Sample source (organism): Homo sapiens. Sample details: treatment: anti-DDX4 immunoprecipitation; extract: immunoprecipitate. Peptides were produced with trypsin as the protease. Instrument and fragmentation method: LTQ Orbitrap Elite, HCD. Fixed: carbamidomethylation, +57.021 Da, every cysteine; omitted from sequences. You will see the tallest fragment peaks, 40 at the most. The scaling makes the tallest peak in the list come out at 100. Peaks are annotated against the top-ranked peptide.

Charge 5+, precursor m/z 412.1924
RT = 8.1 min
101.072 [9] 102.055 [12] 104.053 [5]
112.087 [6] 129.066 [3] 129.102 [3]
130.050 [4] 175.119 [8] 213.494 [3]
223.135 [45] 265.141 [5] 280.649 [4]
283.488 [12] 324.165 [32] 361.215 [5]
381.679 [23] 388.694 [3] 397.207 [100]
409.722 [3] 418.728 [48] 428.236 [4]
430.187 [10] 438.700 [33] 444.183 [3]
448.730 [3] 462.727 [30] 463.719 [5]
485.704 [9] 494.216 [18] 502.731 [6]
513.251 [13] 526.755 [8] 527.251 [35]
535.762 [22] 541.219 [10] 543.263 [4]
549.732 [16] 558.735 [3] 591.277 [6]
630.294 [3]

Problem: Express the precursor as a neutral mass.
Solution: 2055.926 Da [(m/z − 1.00728) × 5].

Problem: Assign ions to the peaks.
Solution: y1 +R (175.119), y3^2 +NR (223.135), y4^2 +D (280.649), y5^2 +S (324.165), y6^2 +D (381.679), y7^2 +N (438.700), y8^2 +Q (502.731), b8^2 (397.207), b8^3 (265.141), b9^2 +M (462.727), b10^2 +E (527.251), b11^2 +Q (591.277), y3-NH3 (428.236), y4-NH3 (543.263), y5-NH3 (630.294), y7-NH3^2 (430.187), y8-NH3^2 (494.216), y9-NH3^2 (558.735), b8-NH3^2 (388.694), Imm-Q (101.072), Imm-E (102.055), Imm-M (104.053), Imm-R-NH3 (112.087)

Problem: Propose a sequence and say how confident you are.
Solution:
- GPRPGRGDMEQNDSDNRR (prob. 99%)

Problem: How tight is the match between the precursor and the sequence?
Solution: Computed m/z 412.1923, giving +0.2 ppm error.

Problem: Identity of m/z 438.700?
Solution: m/z 438.700 corresponds to y7^2, i.e. the last 7 residues (NDSDNRR), charge 2+.

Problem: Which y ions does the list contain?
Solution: y1, y3, y4, y5, y6, y7 and y8.

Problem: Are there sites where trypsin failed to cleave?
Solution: 2, located after R6 and R17.